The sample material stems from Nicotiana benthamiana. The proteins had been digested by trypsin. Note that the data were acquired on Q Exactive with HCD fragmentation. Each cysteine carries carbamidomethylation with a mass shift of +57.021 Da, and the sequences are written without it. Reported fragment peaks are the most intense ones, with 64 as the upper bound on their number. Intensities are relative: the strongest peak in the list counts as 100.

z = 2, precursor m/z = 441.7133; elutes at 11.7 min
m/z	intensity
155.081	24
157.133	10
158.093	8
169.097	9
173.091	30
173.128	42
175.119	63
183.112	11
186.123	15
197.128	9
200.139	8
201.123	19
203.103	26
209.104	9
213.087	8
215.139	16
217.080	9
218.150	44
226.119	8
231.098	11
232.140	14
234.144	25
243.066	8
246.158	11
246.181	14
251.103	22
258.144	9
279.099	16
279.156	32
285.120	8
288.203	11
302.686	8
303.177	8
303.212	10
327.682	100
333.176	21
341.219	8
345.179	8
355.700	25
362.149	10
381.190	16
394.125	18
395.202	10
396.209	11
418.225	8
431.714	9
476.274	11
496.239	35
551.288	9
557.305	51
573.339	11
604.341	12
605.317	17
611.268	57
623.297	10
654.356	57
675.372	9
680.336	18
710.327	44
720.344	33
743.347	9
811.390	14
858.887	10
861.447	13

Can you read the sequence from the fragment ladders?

The precursor's neutral mass is 881.412 Da, given m/z 441.7133 and charge 2+.

From a start of water plus a proton (19.018), the y ions read from the C-terminal end:
y2 218.150: +199.132 = a gap that could be A + K
y3 333.176: +115.026 = D
y4 496.239: +163.063 = Y
y5 611.268: +115.029 = D
y6 710.327: +99.059 = V
y7 811.390: +101.063 = T
The last y ion falls 71.03 short of MH+, which corresponds to A

From these steps alone: ATVDYD<199.132>.

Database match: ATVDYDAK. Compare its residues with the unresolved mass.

199.132 Da is AK, whose residues add up to 199.132.
The peptide's calculated mass is 881.413 Da.

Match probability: 0.99
Peak assignments: y2 218.15; y3 333.18; y4 496.24; y5 611.27; y6 710.33; y7 811.39; b2 173.09; y2-H2O 200.14; y2-NH3 201.12; b2-H2O 155.08; internal DYD 394.13